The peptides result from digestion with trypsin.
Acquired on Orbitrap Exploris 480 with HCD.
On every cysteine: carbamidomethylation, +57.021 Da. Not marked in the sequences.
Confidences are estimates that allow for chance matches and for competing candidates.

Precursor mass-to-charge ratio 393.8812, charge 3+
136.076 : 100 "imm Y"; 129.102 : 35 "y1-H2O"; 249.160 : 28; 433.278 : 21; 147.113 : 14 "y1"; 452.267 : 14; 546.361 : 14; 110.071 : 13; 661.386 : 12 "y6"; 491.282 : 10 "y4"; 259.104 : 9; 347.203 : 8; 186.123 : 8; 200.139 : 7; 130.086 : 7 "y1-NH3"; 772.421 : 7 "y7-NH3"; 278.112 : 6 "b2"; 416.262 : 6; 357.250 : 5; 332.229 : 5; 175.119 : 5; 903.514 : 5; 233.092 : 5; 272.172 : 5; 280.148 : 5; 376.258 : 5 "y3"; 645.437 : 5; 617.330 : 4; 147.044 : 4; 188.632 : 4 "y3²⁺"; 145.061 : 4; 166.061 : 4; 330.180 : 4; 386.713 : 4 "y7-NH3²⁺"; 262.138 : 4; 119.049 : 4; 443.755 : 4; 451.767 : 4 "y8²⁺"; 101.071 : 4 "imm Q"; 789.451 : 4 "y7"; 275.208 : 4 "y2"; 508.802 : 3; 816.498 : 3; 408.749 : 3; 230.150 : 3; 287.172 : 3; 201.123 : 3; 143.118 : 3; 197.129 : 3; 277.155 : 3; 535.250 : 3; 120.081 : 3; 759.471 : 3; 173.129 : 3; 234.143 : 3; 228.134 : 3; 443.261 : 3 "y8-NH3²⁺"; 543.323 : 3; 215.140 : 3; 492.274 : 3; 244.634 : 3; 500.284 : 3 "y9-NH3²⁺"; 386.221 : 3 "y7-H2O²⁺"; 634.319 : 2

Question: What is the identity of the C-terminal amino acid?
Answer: Lysine (K).

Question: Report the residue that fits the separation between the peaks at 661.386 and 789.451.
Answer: Gap 128.065: glutamine (Q), residue mass 128.059.

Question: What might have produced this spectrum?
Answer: YNLQGIDTKK
ID confidence: fairly confident, 90%
Probable second peptide in the scan: YISGNVLTGKK/3 at m/z 393.90, with b2 277.16, y3 332.23, y4 433.28, b5 535.25, y5 546.36, b6 634.32, y7 759.47, y8 816.50